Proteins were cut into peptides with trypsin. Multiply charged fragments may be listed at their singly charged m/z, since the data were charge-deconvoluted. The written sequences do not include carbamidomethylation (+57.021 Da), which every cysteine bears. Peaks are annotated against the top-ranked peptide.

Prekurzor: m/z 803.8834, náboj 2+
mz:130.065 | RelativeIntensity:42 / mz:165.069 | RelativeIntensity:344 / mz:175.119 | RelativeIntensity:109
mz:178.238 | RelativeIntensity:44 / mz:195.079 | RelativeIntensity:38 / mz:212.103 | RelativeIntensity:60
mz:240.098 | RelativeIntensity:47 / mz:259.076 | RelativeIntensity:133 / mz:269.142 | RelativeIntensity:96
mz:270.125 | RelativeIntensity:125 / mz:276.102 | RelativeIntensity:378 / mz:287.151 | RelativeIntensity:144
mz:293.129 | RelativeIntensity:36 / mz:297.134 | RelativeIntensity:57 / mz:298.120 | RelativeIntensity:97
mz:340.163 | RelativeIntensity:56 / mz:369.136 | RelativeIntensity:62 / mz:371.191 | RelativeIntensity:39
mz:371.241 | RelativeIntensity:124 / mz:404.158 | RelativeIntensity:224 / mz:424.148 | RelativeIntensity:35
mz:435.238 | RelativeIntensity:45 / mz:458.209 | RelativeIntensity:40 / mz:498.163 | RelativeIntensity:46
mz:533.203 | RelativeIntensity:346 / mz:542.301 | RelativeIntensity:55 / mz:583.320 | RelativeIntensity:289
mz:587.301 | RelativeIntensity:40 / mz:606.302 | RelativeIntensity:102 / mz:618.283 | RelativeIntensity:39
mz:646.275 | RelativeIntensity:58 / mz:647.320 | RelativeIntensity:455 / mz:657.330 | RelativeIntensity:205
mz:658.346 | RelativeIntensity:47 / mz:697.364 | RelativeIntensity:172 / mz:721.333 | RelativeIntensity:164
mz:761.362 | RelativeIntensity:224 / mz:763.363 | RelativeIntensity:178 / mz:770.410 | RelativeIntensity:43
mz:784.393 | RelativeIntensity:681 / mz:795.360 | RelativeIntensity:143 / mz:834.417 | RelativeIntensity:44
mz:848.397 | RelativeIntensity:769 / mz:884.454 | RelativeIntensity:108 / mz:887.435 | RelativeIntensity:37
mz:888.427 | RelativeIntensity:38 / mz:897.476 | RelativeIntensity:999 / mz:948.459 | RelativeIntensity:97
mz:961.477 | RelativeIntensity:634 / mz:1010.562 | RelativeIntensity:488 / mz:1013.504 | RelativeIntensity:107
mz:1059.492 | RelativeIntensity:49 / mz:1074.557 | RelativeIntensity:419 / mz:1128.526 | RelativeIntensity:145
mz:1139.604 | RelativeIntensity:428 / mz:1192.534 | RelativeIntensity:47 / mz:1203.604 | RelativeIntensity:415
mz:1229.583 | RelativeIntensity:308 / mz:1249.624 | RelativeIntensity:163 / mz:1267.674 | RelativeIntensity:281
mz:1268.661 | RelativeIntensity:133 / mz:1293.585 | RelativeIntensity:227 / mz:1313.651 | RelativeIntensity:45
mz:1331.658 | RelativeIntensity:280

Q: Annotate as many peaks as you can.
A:
m/z 175.119: y1+
m/z 435.238: y3+
m/z 647.320: y5+
m/z 761.362: y6+
m/z 848.397: y7+
m/z 961.477: y8+
m/z 1074.557: y9+
m/z 1203.604: y10+
m/z 1331.658: y11+
m/z 276.102: b2+
m/z 404.158: b3+
m/z 533.203: b4+
m/z 371.241: y3-CH4SO+
m/z 583.320: y5-CH4SO+
m/z 697.364: y6-CH4SO+
m/z 784.393: y7-CH4SO+
m/z 897.476: y8-CH4SO+
m/z 1010.562: y9-CH4SO+
m/z 1139.604: y10-CH4SO+
m/z 1313.651: y11-H2O+
m/z 657.330: y11-H2O++
m/z 212.103: b2-CH4SO+
m/z 259.076: b2-NH3+
m/z 340.163: b3-CH4SO+
m/z 795.360: p-NH3++
m/z 371.191: internal-QEL

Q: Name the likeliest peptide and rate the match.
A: {"M[+15.9949]QQELLSNPDM[+15.9949]LR": "99%"}